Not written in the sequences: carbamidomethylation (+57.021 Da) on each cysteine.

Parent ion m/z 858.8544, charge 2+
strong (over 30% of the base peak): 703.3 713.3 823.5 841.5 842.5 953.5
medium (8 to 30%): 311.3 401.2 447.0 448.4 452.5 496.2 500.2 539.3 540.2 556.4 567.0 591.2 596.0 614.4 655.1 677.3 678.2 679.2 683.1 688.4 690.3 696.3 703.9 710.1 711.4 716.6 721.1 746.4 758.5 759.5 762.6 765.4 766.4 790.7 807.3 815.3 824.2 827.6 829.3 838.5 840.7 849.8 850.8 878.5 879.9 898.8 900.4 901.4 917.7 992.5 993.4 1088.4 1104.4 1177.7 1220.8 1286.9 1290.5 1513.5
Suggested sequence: YDGGM[Oxidation]NANLSTEEDGK
How sure: 90%
Alternative assignments: none found
Mods: oxidation on M5; Elemental formula: C68H105N19O31S; Calculated mass: 1715.6945 Da; Precursor mass error: -0.1 ppm; Explained intensity: 11%; Bonds covered: 7 of 15; Source protein: Uncharacterized protein (KP509_24G028300, A0A8T2RTD0)
What each peak is:
y4+	448.4
y6+	678.2
y7+	765.4
p-H2O++	849.8
y8+	878.5
y9+	992.5
y9+ 13C	993.4
y11+	1177.7
b14+	1513.5

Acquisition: The biological material was derived from Ceratopteris richardii. Sample conditions: run type: fraction series; material: frond extract; extract: native extract, size exclusion chromatography. Digestion was done with trypsin. MS used: Orbitrap Fusion. Low-resolution MS/MS; allow 0.5 m/z on fragment masses.